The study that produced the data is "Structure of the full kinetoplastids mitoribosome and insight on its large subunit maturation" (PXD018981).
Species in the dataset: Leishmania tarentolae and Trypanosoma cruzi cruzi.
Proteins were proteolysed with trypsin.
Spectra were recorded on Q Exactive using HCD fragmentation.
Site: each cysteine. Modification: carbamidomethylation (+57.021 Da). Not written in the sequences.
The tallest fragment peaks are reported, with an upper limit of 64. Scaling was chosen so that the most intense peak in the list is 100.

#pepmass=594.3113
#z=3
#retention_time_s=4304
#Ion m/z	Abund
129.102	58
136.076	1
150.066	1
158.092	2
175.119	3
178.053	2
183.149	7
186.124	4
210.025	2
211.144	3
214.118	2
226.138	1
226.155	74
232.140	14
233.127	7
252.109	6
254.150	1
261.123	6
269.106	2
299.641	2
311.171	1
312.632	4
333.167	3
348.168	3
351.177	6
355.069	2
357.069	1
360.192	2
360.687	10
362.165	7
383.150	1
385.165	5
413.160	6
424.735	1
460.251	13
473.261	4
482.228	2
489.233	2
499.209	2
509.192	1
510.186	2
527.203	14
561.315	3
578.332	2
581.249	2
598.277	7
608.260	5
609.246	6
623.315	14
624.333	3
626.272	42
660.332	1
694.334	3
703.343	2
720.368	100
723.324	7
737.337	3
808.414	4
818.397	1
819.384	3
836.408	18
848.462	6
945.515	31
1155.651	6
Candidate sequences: {"GSMHNVPIPKPYVEGR": "confident, 99%"}
Modified residues: none
Precursor mass error: +1.7 ppm
Matched intensity: 82%
Bonds covered: 11 of 15
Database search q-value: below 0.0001
Order not shown by the fragments: G1-H4, V13-E14
Annotated peaks: {"imm. Y": 136.076, "y1-NH3": 158.092, "y1": 175.119, "internal-PI-CO": 183.149, "internal-NV-CO": 186.124, "internal-PI": 211.144, "internal-NV": 214.118, "internal-PK": 226.155, "y2": 232.140, "internal-PY-CO": 233.127, "internal-HN": 252.109, "internal-PY": 261.123, "internal-MH": 269.106, "internal-NVP": 311.171, "internal-HNV": 351.177, "internal-PYV": 360.192, "y6^2+": 360.687, "b7^2+": 362.165, "internal-MHN": 383.150, "a4": 385.165, "b4": 413.160, "y7^2+": 424.735, "y4": 460.251, "y8^2+": 473.261, "internal-PYVE": 489.233, "a5": 499.209, "b5-H2O": 509.192, "b5": 527.203, "y10^2+": 578.332, "a6": 598.277, "b6-H2O": 608.260, "b6-NH3": 609.246, "y5": 623.315, "b6": 626.272, "y6-NH3": 703.343, "y6": 720.368, "b7": 723.324, "a8": 808.414, "b8-H2O": 818.397, "b8-NH3": 819.384, "b8": 836.408, "y7": 848.462, "y8": 945.515, "y10": 1155.651}